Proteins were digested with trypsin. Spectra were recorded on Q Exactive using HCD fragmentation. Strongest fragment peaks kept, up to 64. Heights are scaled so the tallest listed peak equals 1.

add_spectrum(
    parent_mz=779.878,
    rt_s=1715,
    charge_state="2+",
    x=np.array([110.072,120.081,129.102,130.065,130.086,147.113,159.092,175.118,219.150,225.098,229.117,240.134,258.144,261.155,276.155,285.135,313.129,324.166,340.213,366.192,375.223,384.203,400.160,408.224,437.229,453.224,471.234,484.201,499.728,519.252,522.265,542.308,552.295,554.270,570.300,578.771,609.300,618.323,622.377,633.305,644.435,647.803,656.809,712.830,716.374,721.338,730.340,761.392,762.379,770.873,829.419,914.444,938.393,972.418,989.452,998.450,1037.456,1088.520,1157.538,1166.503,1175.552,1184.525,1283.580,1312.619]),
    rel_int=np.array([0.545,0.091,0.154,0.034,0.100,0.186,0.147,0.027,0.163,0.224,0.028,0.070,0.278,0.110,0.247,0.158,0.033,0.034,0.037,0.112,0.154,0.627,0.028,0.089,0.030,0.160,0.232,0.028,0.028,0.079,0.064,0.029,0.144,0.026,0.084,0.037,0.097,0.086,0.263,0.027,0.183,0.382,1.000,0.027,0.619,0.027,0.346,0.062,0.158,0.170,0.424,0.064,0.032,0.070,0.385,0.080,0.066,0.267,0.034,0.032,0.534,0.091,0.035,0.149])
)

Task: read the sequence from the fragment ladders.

With a charge of 2+, the precursor at m/z 779.878 amounts to 1557.741 Da as a neutral molecule.

In the y series, reading runs from the C-terminus and begins at water plus a proton (19.018):
y1 147.113: +128.095 = K
y2 276.155: +129.042 = E
y3 375.223: +99.068 = V
y5 618.323: +243.100 = maybe D + Q, or E + N, or G + W; order not shown
y7 829.419: +211.096 = maybe N + P; order not shown
y8 989.452: +160.033 = C(+57.02)
y9 1088.520: +99.068 = V
y10 1175.552: +87.032 = S
y11 1312.619: +137.067 = H
Interval from the last y ion to the full peptide (MH+): 246.13 = maybe F + V; order not shown

From the N-terminus, the b series, with one proton (1.007) as its origin:
b? 384.203: +383.196 = a gap of unknown composition
b? 471.234: +87.031 = S
b? 570.300: +99.066 = V
b? 730.340: +160.040 = C(+57.02)
b? 998.450: +268.110 = maybe H + M; order not shown
b? 1184.525: +186.075 = W
Spacing between the final b ion and MH+ minus water: 356.21 = a gap of unknown composition

Between the cleavages of b 998.450 and y 618.323, by the precursor mass: 57.02 = G

Combined: (246.13 Da)HSVC[+57.0215](211.096 Da)GWVEK. These steps give only the mass of each gap.

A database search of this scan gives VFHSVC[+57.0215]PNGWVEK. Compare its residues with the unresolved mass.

246.13: VF, 246.137 by calculation
211.096: PN, 211.096 by calculation
Whole peptide: calculated 1557.740 Da, measured 1557.741.

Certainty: near certain, 99%
Peaks accounted for:
656.809 y11^2+
384.203 b3
110.072 Imm-H
1175.552 y10
829.419 y7
989.452 y8
647.803 y11-H2O^2+
730.340 b6
258.144 y2-H2O
1088.520 y9
276.155 y2
471.234 b4
225.098 int(HS)
147.113 y1
770.873 prec-H2O^2+
219.150 a2
453.224 b4-H2O
285.135 int(FH)
129.102 y1-H2O
375.223 y3
1312.619 y11
159.092 Imm-W
552.295 b5-H2O
366.192 b3-H2O
130.086 y1-NH3
1184.525 b10
120.081 Imm-F
618.323 y5
570.300 b5
998.450 b9
972.418 y8-NH3
324.166 int(HSV)
1157.538 y10-H2O
542.308 a5
499.728 b9^2+
229.117 int(VE)
721.338 y12-H2O^2+
554.270 int(PNGWV)